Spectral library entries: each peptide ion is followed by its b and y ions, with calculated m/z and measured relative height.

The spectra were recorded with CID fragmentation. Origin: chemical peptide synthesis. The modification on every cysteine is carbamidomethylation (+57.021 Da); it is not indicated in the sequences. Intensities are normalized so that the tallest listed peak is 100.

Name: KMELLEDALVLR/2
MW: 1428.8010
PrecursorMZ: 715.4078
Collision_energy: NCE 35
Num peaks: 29
260.143 8 b2
288.203 10 y2
372.702 10 b6++
387.271 10 y3
389.185 10 b3
408.235 4 y7++
430.215 2 b7++
464.777 1 y8++
500.355 14 y4
502.269 13 b4
521.319 3 y9++
522.276 2 b9++
571.393 76 y5
585.840 36 y10++
615.353 34 b5
628.352 6 b11++
651.360 7 y11++
686.420 50 y6
744.396 12 b6
815.462 100 y7
859.423 43 b7
928.546 93 y8
930.460 8 b8
1041.630 62 y9
1043.544 13 b9
1142.613 14 b10
1170.673 88 y10
1255.697 10 b11
1301.713 66 y11

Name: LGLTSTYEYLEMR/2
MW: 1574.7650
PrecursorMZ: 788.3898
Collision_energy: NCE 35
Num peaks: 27
284.197 5 b3
306.159 19 y2
385.245 14 b4
435.202 37 y3
472.277 5 b5
502.231 3 y7++
548.286 33 y4
552.755 1 y8++
573.324 6 b6
596.271 2 y9++
646.795 9 y10++
703.337 13 y11++
711.349 53 y5
731.848 8 y12++
736.388 9 b7
840.392 70 y6
865.430 9 b8
1003.455 100 y7
1028.494 11 b9
1104.503 66 y8
1141.578 17 b10
1191.535 92 y9
1270.620 12 b11
1292.583 50 y10
1401.661 5 b12
1405.667 2 y11
1462.688 3 y12

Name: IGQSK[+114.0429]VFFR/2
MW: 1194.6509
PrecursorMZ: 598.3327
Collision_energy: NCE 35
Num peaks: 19
175.119 6 y1
299.171 13 b3
322.187 41 y2
386.203 5 b4
405.735 1 y5++
449.251 9 y6++
469.256 84 y3
511.277 2 b8++
513.280 17 y7++
541.791 100 y8++
568.324 64 y4
628.341 29 b5
727.410 42 b6
810.462 33 y5
874.478 33 b7
897.494 69 y6
1021.547 23 b8
1025.553 4 y7
1082.574 8 y8

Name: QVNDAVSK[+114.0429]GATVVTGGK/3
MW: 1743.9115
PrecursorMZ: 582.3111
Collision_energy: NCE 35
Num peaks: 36
181.605 1 y4++
204.134 2 y2
228.134 4 b2
261.156 14 y3
280.674 1 y6++
331.198 4 y7++
362.203 19 y4
366.716 7 y8++
395.227 2 y9++
457.204 3 b4
461.272 55 y5
478.743 5 b8++
507.254 12 b9++
516.296 44 y10++
528.241 7 b5
542.773 6 b10++
559.812 98 y11++
560.340 76 y6
593.297 4 b11++
609.346 100 y12++
627.310 23 b6
642.831 7 b12++
644.865 26 y13++
661.388 83 y7
692.365 6 b13++
702.378 11 y14++
714.342 12 b7
732.425 31 y8
742.889 8 b14++
759.400 62 y15++
771.400 10 b15++
789.446 62 y9
799.910 6 b16++
808.934 5 y16++
1031.584 2 y10
1118.616 1 y11

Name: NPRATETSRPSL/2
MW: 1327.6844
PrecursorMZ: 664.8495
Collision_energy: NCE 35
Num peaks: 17
316.187 29 y3
368.204 10 b3
439.241 3 b4
472.288 6 y4
507.260 100 b9++
540.289 10 b5
555.786 6 b10++
559.320 61 y5
599.302 90 b11++
660.367 10 y6
669.331 13 b6
770.379 10 b7
789.410 13 y7
857.411 10 b8
890.458 23 y8
961.495 48 y9
1013.512 6 b9

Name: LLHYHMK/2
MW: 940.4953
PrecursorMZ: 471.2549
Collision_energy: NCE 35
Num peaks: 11
147.113 2 y1
227.175 5 b2
278.153 5 y2
358.171 100 y5++
364.234 18 b3
415.212 19 y3
527.298 2 b4
578.276 19 y4
664.357 8 b5
715.334 31 y5
795.397 8 b6

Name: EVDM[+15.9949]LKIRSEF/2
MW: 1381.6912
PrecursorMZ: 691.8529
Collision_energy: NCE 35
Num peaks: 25
326.177 4 y5++
344.145 3 b3
382.161 2 y3
390.224 2 y6++
423.225 2 b7++
446.766 2 y7++
491.181 2 b4
501.276 5 b8++
520.284 28 y8++
538.262 27 y4
544.792 9 b9++
577.797 24 y9++
604.265 5 b5
609.313 87 b10++
627.332 21 y10++
651.346 100 y5
732.360 1 b6
779.441 13 y6
845.444 6 b7
892.525 6 y7
1001.545 2 b8
1039.560 2 y8
1088.577 2 b9
1154.587 2 y9
1217.620 2 b10

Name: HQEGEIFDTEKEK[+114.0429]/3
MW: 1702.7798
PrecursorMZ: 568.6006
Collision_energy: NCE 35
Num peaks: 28
261.156 11 y1
266.125 3 b2
347.661 5 b6++
374.695 15 y5++
390.198 4 y2
395.167 3 b3
421.196 9 b7++
432.209 12 y6++
452.189 2 b4
478.709 2 b8++
505.743 20 y7++
518.293 23 y3
529.233 20 b9++
581.231 30 b5
647.336 25 y4
655.317 1 y10++
657.802 2 b11++
694.315 100 b6
719.838 3 y11++
722.323 40 b12++
748.384 30 y5
783.868 6 y12++
841.384 20 b7
863.411 33 y6
956.411 12 b8
1010.479 6 y7
1057.458 1 b9
1186.501 3 b10

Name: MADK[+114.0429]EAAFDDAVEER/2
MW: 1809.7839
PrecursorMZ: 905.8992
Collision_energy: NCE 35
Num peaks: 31
304.162 12 y2
416.187 1 b7++
433.204 26 y3
526.238 1 y9++
532.273 13 y4
560.250 13 b4
561.757 2 y10++
603.310 32 y5
604.748 4 b10++
626.278 1 y11++
689.292 33 b5
718.337 35 y6
747.347 29 y12++
754.322 1 b13++
760.329 36 b6
804.860 32 y13++
831.367 52 b7
833.364 66 y7
840.379 9 y14++
978.435 30 b8
980.432 100 y8
1051.469 89 y9
1093.462 16 b9
1122.506 94 y10
1208.489 14 b10
1251.549 42 y11
1279.526 10 b11
1378.594 25 b12
1493.687 1 y12
1507.637 11 b13
1636.680 8 b14

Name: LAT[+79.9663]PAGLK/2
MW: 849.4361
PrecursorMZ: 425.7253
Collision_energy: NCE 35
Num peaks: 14
147.113 6 y1
185.128 33 b2
243.158 3 y5++
260.197 3 y2
317.218 9 y3
366.142 55 b3
369.183 9 y7++
388.255 7 y4
485.308 100 y5
534.232 2 b5
591.254 3 b6
666.322 69 y6
704.338 1 b7
737.359 35 y7

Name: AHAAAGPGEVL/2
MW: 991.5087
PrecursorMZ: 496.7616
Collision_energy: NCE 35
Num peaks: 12
231.170 11 y2
351.178 3 b4
381.680 19 b9++
417.234 18 y4
422.215 18 b5
431.214 100 b10++
479.236 8 b6
514.287 3 y5
571.309 8 y6
642.346 3 y7
762.353 37 b9
861.421 9 b10